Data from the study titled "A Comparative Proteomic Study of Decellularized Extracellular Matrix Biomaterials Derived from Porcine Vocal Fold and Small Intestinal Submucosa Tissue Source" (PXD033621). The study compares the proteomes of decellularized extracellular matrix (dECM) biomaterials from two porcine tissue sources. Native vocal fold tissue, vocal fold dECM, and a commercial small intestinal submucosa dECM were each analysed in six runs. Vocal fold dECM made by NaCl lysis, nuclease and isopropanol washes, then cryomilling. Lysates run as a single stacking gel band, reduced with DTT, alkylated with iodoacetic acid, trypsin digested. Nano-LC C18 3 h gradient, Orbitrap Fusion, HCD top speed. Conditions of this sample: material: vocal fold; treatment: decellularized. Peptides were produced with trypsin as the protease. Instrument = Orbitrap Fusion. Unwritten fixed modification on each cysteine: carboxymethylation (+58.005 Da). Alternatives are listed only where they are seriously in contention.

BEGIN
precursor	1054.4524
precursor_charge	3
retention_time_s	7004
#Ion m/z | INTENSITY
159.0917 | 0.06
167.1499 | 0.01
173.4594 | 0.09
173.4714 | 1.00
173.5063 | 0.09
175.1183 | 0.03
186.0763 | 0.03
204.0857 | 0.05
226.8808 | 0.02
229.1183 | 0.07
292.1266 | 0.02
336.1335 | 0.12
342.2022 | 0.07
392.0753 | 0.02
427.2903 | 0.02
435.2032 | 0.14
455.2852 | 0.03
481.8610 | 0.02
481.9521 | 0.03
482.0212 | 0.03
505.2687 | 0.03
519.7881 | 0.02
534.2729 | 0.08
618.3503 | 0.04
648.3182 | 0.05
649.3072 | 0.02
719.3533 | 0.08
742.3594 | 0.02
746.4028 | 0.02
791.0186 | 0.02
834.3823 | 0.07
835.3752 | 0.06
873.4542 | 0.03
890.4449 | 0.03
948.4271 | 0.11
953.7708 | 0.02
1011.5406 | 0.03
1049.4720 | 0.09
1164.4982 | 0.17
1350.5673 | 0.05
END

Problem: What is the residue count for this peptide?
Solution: It has 27 residues.

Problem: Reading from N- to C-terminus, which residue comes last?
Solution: Arginine, symbol R.

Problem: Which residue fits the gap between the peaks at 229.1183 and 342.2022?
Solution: Gap of 113.0839 observed, consistent with residue mass 113.0841 for leucine or isoleucine (L/I).

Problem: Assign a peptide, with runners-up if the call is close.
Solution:
1) VEILYQGSWGTVCDDSWDTNDANVVCR [secure, 99%]

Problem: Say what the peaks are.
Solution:
y1: 175.1183
y2: 336.1335
y3: 435.2032
y4: 534.2729
y5: 648.3182
y6: 719.3533
y7: 834.3823
y8: 948.4271
y9: 1049.4720
y10: 1164.4982
y11: 1350.5673
b2: 229.1183
b3: 342.2022
b4: 455.2852
b5: 618.3503
b6: 746.4028
b8: 890.4449
a4: 427.2903
internal CDD: 392.0753
Imm-W: 159.0917

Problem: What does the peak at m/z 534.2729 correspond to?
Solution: That peak, m/z 534.2729, is y4: the last 4 residues (VVCR), charge 1+.